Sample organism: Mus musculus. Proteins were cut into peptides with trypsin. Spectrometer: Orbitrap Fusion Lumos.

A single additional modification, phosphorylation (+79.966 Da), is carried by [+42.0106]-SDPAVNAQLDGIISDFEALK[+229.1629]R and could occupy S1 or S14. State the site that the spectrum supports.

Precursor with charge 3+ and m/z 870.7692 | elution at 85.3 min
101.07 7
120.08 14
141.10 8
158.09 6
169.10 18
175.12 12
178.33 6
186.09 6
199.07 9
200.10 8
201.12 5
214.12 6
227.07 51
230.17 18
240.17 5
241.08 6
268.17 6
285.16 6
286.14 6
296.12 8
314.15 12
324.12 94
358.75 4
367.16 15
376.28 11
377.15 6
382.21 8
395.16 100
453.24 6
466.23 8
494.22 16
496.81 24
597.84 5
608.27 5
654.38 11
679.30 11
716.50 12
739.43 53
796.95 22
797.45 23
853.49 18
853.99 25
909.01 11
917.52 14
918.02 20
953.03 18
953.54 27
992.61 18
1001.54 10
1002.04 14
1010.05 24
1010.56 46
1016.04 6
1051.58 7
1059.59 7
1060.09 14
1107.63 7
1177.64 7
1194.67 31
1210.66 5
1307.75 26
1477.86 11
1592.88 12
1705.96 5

A modification at S1 accounts for y11++ at 739.43, y8 at 1194.67 and y9 at 1307.75, whereas one at S14 does not. It is on S1, making the peptide [+42.0106]-S[+79.9663]DPAVNAQLDGIISDFEALK[+229.1629]R.

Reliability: 0.99
Peak labels: 395.16 b4-H3PO4; 324.12 b3-H3PO4; 739.43 y11++; 227.07 b2-H3PO4; 1010.56 y16++ isotope; 1194.67 y8; 953.54 y15++ isotope; 1307.75 y9; 853.99 y13++ isotope; 1010.05 y16++; 496.81 y6++; 797.45 y12++ isotope; 796.95 y12++; 918.02 y14++ isotope; 230.17 intact tag; 853.49 y13++; 992.61 y6; 169.10 int(PA); 953.03 y15++; 494.22 b5-H3PO4; 917.52 y14++; 120.08 Imm-F; 1060.09 y17++ isotope; 1002.04 y16-NH3++ isotope; 175.12 y1; 1592.88 y12; 314.15 int(NAQ); 716.50 y4; 1477.86 y11; 679.30 b7-H3PO4; 909.01 y14-NH3++; 654.38 y9++; 1001.54 y16-NH3++; 382.21 int(PAVN); 200.10 int(AQ); 141.10 int(PA-CO); 1107.63 y7; 101.07 Imm-Q; 1177.64 y8-NH3; 1059.59 y17++; 214.12 int(VN); 268.17 int(PAV); 453.24 int(PAVNA); 286.14 int(LDG); 186.09 int(NA); 285.16 int(AVN); 158.09 y1-NH3; 597.84 y8++; 608.27 b6-H3PO4; 1705.96 y13; 201.12 int(IS); 358.75 y4++